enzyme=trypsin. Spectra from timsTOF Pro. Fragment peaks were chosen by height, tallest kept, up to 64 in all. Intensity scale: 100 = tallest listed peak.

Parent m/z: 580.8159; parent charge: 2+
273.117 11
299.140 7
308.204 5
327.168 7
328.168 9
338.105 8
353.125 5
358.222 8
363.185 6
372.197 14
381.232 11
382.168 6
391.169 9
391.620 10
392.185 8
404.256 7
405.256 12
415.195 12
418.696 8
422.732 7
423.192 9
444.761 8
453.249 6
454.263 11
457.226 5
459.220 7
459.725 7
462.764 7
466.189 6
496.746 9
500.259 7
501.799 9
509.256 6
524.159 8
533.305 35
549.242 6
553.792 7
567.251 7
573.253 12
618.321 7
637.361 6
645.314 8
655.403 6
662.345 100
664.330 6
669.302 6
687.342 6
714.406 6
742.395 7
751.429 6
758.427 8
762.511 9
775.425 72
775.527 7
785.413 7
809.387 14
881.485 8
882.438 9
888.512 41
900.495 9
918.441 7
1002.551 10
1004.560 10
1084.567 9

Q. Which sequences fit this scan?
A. SANLIEETKR [0.99]

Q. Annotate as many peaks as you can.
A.
y(3)+ +TKR: 404.256
y(4)+ +E: 533.305
y(5)+ +E: 662.345
y(6)+ +I: 775.425
y(7)+ +L: 888.512
y(7)++: 444.761
y(8)+ +N: 1002.551
b(3)+ +SAN: 273.117
y(5)-NH3+: 645.314